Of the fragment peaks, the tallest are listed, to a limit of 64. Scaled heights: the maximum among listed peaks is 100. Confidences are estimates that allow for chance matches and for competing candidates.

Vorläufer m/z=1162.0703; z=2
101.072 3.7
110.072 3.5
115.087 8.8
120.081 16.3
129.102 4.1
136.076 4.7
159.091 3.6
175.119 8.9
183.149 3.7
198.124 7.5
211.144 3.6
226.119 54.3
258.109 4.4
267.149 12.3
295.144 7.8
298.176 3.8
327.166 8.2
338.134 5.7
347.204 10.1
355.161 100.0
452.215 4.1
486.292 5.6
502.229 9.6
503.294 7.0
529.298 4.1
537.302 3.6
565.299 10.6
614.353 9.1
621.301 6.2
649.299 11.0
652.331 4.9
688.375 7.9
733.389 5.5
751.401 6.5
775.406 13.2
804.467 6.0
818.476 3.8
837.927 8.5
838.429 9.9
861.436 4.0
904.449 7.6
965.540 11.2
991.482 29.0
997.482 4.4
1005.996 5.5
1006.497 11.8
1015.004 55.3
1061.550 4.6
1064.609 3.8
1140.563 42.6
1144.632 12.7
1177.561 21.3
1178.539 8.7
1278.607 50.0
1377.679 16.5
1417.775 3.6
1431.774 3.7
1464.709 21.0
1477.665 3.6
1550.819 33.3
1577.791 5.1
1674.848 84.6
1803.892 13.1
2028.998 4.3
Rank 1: FFPQEPLSVTWSESGQGVTAR (very high, 99%)
PTMs: none
Chemical formula: C105H155N27O33
Explained intensity: 75%
Organism: Homo sapiens
Neutral mass: 2322.126 Da
Residues the ladder does not order: P3-Q4, G15-Q16, G17-V18, T19-A20
Annotation: immonium Q = 101.072, immonium F = 120.081, immonium W = 159.091, y1+ = 175.119, PL-CO internal = 183.149, PQ-CO internal = 198.124, PL internal = 211.144, PQ internal = 226.119, QE internal = 258.109, a2+ = 267.149, b2+ = 295.144, PLS internal = 298.176, y3+ = 347.204, PQE internal = 355.161, PQEP internal = 452.215, FPQE internal = 502.229, y5+ = 503.294, PQEPL internal = 565.299, a5+ = 621.301, b5+ = 649.299, PQEPLS internal = 652.331, y7+ = 688.375, y8+ = 775.406, y16++ = 837.927, y16++ 13C = 838.429, y9+ = 904.449, y10+ = 991.482, y19-H2O++ = 1005.996, y19-NH3++ = 1006.497, y19++ = 1015.004, y11+ = 1177.561, y12+ = 1278.607, y13+ = 1377.679, y14+ = 1464.709, y15+ = 1577.791, y16+ = 1674.848, y17+ = 1803.892, y19+ = 2028.998

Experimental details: Origin (species): Homo sapiens. Experimental condition: material: saliva; clinical group: healthy; fraction: 4. Method used for fragmentation: HCD.